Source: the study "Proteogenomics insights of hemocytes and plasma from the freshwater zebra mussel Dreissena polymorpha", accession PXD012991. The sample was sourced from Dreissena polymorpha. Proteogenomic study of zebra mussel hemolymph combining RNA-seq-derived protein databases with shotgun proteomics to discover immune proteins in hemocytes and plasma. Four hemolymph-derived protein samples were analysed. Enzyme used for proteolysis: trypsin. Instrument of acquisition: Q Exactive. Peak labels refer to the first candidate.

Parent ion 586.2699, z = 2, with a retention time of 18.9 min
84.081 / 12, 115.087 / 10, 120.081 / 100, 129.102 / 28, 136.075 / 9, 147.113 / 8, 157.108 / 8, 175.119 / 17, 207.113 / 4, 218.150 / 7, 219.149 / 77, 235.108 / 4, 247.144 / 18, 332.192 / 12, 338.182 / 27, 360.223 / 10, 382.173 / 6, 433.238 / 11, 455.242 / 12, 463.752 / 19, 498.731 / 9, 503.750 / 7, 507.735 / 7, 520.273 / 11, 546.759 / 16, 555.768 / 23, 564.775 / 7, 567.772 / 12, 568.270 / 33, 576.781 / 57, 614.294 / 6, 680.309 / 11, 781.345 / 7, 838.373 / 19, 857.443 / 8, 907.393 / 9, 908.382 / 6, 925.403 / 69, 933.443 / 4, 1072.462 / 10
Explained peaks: imm(K-NH3) at 84.081; imm(F) at 120.081; y1-H2O at 129.102; y1 at 147.113; internal FS-CO at 207.113; a2 at 219.149; internal FS at 235.108; b2 at 247.144; y3 at 332.192; y7-H2O^2 at 382.173; y4 at 433.238; y5 at 520.273; y6 at 680.309; y7 at 781.345; y8 at 838.373; y9-H2O at 907.393; y9-NH3 at 908.382; y9 at 925.403; y10 at 1072.462
Call: VFSGTC(+57.02)STGQK (confidence 90%)
Chemical formula: C48H78N14O18S | Monoisotopic mass: 1170.5339 Da | Explained intensity: 58% | Cleavages seen: 9 of 10 | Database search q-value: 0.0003 | Source protein: Tr-type G domain-containing protein (DPMN_107685, A0A9D4K7C8) | Location: 410-420 | Species: Dreissena polymorpha | Observed mass: 1170.525 Da | Order not fixed by the main ion series: G9-Q10